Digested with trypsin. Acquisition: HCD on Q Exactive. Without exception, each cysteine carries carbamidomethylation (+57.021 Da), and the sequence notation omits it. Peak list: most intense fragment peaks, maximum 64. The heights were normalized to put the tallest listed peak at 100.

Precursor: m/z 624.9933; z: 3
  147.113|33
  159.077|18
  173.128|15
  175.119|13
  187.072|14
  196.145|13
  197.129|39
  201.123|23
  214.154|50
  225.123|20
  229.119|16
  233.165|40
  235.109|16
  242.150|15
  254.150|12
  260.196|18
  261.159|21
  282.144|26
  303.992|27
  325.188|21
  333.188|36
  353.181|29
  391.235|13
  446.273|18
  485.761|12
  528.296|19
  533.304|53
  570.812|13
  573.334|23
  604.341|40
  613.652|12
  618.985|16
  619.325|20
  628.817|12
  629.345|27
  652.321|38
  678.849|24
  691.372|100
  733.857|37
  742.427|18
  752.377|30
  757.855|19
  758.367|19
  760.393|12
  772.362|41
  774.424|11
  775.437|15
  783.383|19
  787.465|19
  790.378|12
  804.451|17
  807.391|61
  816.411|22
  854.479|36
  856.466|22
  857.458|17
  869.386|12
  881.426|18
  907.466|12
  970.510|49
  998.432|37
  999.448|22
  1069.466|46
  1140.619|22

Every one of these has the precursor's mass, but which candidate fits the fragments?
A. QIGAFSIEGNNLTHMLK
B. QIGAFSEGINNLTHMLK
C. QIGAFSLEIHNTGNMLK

Option: B; peptide: QIGAFSEGINNLTHMLK. Ion matches (b and y): 14 for A, 17 for B and 8 for C.

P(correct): 99%
Peak annotations:
ion	m/z
y1	147.11
a2	214.15
b2-NH3	225.12
int. FS	235.11
b2	242.15
y2	260.20
b3-NH3	282.14
b4-NH3	353.18
y3	391.24
y8^2	485.76
y4	528.30
y9-H2O^2	533.30
y10^2	570.81
precursor-H2O^3	618.99
precursor-NH3^3	619.33
y5	629.35
y12^2	678.85
y6	742.43
y13^2	752.38
b8-H2O	772.36
b8	790.38
b15^2	807.39
y15^2	816.41
y7	856.47
y8	970.51
y10	1140.62
Looks chimeric with: DAMTEHALEALSASLGTR, 3+, precursor 624.98. Ions: y1 175.12, b2 187.07, y3 333.19, y4 446.27, y6 604.34, y7 691.37, y8 804.45, b8 869.39, b10 1069.47